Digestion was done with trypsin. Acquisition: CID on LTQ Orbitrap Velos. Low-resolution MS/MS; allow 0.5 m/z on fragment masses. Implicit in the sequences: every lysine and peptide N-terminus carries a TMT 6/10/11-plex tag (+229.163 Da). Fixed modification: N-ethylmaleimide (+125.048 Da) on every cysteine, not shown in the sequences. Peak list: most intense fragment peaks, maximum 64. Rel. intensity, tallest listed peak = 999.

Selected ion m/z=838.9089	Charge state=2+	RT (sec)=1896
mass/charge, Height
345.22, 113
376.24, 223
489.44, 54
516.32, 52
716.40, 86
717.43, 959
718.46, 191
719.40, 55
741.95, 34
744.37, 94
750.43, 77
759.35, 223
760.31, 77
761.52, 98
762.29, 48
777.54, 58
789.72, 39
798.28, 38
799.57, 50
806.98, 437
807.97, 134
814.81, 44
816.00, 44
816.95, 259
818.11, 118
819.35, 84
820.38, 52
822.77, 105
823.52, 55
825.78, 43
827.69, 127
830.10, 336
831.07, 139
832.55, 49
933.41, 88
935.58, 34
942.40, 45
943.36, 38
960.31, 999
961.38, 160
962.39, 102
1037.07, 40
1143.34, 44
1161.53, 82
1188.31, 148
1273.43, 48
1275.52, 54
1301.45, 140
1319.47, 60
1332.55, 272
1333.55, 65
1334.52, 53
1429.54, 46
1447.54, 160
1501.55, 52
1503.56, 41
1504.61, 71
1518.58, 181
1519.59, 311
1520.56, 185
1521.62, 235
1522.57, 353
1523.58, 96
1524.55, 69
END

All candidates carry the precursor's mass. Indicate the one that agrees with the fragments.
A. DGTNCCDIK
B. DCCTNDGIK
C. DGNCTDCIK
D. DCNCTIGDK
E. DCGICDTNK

Best fit: C
Matching b and y ions: 8 for A, 6 for B, 14 for C, 5 for D and 4 for E.

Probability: 99%
Labelled peaks:
- y1, 376.24
- y2, 489.44
- y3, 717.43
- y5, 933.41
- y6, 1161.53
- y7, 1275.52
- y8, 1332.55
- b1, 345.22
- b3, 516.32
- b4, 744.37
- b6, 960.31
- b7, 1188.31
- b8, 1301.45
- b6-H2O, 942.40
- a8, 1273.43
- prec-H2O^2, 830.10
- y3 isotope, 718.46
- b6 isotope, 961.38
- y8 isotope, 1333.55